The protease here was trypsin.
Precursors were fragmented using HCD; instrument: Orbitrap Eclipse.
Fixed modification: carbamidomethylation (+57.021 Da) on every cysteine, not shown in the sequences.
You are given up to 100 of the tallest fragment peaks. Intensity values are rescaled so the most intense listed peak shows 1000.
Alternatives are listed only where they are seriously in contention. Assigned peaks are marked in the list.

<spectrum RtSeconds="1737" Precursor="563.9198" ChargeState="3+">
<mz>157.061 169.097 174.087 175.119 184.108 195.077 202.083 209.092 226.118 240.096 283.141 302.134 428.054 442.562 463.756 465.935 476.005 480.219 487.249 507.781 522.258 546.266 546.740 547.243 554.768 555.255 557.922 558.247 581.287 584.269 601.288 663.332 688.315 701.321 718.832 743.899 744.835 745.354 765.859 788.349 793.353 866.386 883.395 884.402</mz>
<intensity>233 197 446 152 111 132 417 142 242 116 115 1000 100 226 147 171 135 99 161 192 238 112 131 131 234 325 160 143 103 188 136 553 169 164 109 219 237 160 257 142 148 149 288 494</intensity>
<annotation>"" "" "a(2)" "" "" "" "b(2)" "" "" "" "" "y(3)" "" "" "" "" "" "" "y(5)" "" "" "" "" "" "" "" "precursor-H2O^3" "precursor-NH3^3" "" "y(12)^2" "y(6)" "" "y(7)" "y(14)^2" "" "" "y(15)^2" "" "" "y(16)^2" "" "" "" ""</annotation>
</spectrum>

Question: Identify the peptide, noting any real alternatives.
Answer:
1. NSSYAHGGLDSNGKPAD - confident, 99%

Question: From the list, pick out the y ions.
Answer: y3, y5, y6, y7, y12, y14, y15 and y16.

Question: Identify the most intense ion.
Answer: That's y(3) at m/z 302.134, in other words the last 3 residues (PAD), charge 1+.

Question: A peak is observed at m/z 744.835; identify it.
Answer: The ion y(15)^2 accounts for m/z 744.835: the last 15 residues (SYAHGGLDSNGKPAD), charge 2+.

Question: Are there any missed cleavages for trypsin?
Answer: No, none.